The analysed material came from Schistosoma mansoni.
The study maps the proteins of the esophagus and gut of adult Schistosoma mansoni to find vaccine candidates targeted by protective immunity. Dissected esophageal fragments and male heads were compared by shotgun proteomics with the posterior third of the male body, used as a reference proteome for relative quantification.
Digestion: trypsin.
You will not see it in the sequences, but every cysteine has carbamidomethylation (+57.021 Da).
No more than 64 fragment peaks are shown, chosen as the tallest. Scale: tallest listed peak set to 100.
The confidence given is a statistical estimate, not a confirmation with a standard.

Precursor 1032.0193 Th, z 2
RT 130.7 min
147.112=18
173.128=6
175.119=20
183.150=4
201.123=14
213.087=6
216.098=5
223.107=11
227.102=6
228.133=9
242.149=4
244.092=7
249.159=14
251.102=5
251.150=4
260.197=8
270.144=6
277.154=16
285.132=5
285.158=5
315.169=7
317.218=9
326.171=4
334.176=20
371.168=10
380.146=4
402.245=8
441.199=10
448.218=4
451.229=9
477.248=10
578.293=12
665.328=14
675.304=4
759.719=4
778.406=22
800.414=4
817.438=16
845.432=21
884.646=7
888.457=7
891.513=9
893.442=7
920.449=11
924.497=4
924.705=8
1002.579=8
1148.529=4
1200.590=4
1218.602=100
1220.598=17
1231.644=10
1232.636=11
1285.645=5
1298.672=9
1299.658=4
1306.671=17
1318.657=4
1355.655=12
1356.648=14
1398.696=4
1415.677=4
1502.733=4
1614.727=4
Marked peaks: 147.11 y1, 173.13 LS-CO internal, 201.12 LS internal, 227.10 PE internal, 228.13 VQ internal, 249.16 a2, 260.20 y2, 277.15 b2, 285.13 FH internal, 285.16 GVQ internal, 317.22 y3, 326.17 PEV internal, 334.18 b3, 441.20 PEVD internal, 448.22 YGVQ internal, 477.25 y4, 578.29 y5, 665.33 y6, 778.41 y7, 817.44 a7, 845.43 b7, 893.44 y8, 1200.59 y11-H2O, 1218.60 y11, 1355.66 y12, 1356.65 y12 M+1, 1398.70 b12, 1502.73 y13
Call: LYGVQFHPEVDLSTCGLK, very high, 99%
Modifications: only the fixed ones
Molecular formula: C93H143N23O28S
Calculated monoisotopic mass: 2062.0194 Da
Error: +2.3 ppm
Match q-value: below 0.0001
Neutral mass: 2062.024 Da